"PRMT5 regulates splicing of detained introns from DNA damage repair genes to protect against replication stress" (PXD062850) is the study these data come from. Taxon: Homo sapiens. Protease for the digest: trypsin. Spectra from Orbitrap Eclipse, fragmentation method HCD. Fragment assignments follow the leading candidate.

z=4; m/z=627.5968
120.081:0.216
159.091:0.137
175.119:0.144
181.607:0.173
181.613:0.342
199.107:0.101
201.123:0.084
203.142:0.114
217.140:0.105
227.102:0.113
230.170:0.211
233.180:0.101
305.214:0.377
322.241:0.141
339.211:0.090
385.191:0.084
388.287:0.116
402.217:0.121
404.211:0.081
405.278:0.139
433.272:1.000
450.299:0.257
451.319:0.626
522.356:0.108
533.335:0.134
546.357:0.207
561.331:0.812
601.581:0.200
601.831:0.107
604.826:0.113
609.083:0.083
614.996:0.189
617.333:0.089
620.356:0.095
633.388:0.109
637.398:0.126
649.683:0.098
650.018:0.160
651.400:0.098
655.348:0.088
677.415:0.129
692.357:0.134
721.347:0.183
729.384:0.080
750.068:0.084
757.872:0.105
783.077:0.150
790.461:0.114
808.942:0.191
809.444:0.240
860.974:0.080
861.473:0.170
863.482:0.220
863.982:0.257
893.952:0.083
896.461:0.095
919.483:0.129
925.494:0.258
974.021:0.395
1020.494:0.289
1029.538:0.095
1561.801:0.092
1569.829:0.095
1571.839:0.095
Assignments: y1 +K[TMTpro] at 451.319, y2 +W at 637.398, y13^2 at 925.494, y14^2 +P at 974.021, b1 +[TMTpro]-Q at 433.272, b2 +Q at 561.331, y15-17^2 at 1029.538, b5-17 at 809.444, a1 at 405.278, a2 at 533.335, immonium F at 120.081, immonium W at 159.091, intact tag at 305.214
Candidate sequences:
#1 [TMTpro]-QQPPAVQFVPPLPEWK[TMTpro] with a calcium ion in place of two protons (+37.947 Da) (unlocalised) (tentative)